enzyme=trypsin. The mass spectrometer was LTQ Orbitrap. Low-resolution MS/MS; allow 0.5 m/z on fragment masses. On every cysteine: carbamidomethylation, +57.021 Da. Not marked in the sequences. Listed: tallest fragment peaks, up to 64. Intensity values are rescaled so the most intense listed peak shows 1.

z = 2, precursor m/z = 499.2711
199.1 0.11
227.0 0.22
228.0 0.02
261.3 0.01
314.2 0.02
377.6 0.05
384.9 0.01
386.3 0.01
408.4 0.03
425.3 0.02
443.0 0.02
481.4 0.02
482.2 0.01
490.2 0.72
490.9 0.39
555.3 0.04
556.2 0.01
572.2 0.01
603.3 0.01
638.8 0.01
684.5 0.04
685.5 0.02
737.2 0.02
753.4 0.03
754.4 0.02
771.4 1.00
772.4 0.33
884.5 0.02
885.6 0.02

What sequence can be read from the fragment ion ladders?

The neutral mass of the precursor (m/z 499.2711, 2+) is 996.528 Da.

y ladder as read from the C-terminus, with water plus a proton (19.018) as the base:
y? 408.4: +389.4 = unidentified residues
y? 555.3: +146.9 = F
y? 684.5: +129.2 = E
y? 771.4: +86.9 = S
Final y -> MH+: 226.1 = a gap that could be E + P, or L/I + L/I

Take a proton (1.007) as the start and read the b series from the N-terminus:
b2 227.0: +226.0 = a gap that could be E + P, or L/I + L/I
b? 737.2: +510.2 = unidentified residues
Subtracting water and the last b ion from MH+: 242.3 = a gap that could be E + L/I, or K/Q + N

The complement of y 408.4 lies 147.1 from b 737.2: F

Together the steps give [226.0 Da]SEFF[242.3 Da], with each open stretch written as its mass.

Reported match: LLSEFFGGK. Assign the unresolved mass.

LL weighs 226.168, for the gap of 226.0.
GGK weighs 242.138, for the gap of 242.3.
Total: 996.528 Da calculated, 996.528 Da from the precursor.

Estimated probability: 99%
Annotated peaks:
mz,ion
199.1,a2+
227.0,b2+
408.4,y4+
443.0,y8++
490.2,parent-H2O++
555.3,y5+
556.2,y5+ iso1
684.5,y6+
685.5,y6+ iso1
737.2,b6+
753.4,y7-H2O+
771.4,y7+
772.4,y7+ iso1